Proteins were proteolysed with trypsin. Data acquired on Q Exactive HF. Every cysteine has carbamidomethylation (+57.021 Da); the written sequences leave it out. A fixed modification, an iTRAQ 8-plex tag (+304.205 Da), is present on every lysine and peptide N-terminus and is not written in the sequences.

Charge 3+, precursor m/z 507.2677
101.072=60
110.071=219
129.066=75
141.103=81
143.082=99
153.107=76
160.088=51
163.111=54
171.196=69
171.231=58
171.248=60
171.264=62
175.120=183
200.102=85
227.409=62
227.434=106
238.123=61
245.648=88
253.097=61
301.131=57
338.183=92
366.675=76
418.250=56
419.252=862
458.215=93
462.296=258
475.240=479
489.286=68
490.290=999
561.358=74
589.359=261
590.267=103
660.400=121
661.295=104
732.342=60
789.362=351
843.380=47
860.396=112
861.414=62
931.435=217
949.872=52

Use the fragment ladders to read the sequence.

The neutral mass is 1518.781 Da for the 3+ precursor at m/z 507.2677.

For the y series, read from the C-terminus and start from water plus a proton (19.018):
y1 175.120: +156.102 = R
y2 338.183: +163.063 = Y
y3 475.240: +137.057 = H
y4 590.267: +115.027 = D
y5 661.295: +71.028 = A
y6 732.342: +71.047 = A
y7 789.362: +57.020 = G
y8 860.396: +71.034 = A
y9 931.435: +71.039 = A
Mass difference, last y ion to MH+: 588.35 = a gap that may be Q + R, after taking off the terminal +304.21 (this step gives no order)

Reading the b ions from the N-terminus, with a proton (1.007) as the start:
b1 419.252: +418.245 = N with the terminal +304.21
b2 490.290: +71.038 = A
b3 589.359: +99.069 = V
b4 660.400: +71.041 = A

The matched peptide reads NAVAAGAADHYR and has a calculated mass of 1518.785 Da.

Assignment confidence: secure
Annotated peaks: b2+ (490.29), b1+ (419.25), y3+ (475.24), y7+ (789.36), b3+ (589.36), a2+ (462.30), immonium H (110.07), y9+ (931.44), y1+ (175.12), b4+ (660.40), y8+ (860.40), y5+ (661.30), y4+ (590.27), int(AA) (143.08), y3-NH3+ (458.22), y2+ (338.18), int(AAG) (200.10), y6++ (366.68), int(AG) (129.07), a3+ (561.36), y3++ (238.12), y6+ (732.34), int(AG-CO) (101.07), int(HY) (301.13), y8-NH3+ (843.38)